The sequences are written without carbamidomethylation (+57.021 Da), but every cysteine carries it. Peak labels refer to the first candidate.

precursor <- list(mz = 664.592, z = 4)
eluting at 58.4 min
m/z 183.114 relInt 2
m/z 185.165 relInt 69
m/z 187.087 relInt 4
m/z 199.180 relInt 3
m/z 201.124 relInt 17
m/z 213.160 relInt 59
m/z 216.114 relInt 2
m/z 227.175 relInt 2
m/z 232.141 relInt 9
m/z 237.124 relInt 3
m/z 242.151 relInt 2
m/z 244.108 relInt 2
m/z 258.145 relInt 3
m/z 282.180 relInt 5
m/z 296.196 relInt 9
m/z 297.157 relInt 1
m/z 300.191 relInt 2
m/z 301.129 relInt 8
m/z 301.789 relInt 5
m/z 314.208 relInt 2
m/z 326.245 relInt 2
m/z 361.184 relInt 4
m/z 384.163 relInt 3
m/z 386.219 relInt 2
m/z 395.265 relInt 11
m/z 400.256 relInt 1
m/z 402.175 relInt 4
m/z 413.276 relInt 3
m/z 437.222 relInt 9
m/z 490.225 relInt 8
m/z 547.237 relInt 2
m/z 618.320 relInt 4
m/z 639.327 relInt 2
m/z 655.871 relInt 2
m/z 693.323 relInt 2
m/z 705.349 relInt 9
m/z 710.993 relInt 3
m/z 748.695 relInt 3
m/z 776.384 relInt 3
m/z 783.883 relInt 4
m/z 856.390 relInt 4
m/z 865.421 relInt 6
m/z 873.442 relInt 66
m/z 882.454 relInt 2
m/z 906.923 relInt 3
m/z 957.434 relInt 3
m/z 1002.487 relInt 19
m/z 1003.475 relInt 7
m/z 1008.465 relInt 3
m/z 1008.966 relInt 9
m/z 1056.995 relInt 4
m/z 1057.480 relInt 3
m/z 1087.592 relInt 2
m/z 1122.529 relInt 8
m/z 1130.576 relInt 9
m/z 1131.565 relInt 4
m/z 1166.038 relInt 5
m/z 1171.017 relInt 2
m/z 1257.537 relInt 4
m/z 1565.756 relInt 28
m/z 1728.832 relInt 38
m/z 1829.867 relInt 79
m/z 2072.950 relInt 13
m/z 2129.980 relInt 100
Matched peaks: 232.141 (y2 +GR), 361.184 (y3 +E), 490.225 (y4 +E), 618.320 (y5 +K), 705.349 (y6 +S), 776.384 (y7 +A), 873.442 (y8 +P), 437.222 (y8²⁺), 1002.487 (y9 +E), 1130.576 (y10 +K), 639.327 (y11²⁺ +F), 1565.756 (y14 +SSN), 1728.832 (y15 +Y), 1829.867 (y16 +T), 1008.465 (y17²⁺ +W), 2072.950 (y18 +G), 2129.980 (y19 +G), 213.160 (b2 +VL), 326.245 (b3 +L), 413.276 (b4 +S), 856.390 (y15-NH3²⁺), 906.923 (y16-NH3²⁺), 1056.995 (y19-NH3²⁺), 395.265 (b4-H2O), 185.165 (a2), 183.114 (internal-LS-H2O), 199.180 (internal-LL-CO), 201.124 (internal-LS), 216.114 (internal-GW-CO), 227.175 (internal-LL), 244.108 (internal-GW), 258.145 (internal-KE), 296.196 (internal-LLS-H2O), 301.129 (internal-GGW), 314.208 (internal-LLS), 402.175 (internal-GGWT)
Peptide matches:
#1 VLLSIGGWTYSSNFKEPASKEEGR, 99%
Calculated monoisotopic mass: 2654.3340 Da; Bonds covered: 19 of 23; Organism: Sordaria macrospora; Neutral mass: 2654.339 Da

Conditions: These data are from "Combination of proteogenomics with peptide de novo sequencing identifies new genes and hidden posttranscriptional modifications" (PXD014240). The sample derives from Sordaria macrospora. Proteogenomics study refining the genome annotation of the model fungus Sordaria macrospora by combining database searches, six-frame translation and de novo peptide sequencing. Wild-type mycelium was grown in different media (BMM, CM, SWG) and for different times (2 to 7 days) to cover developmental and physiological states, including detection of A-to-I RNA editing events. Enzyme: trypsin.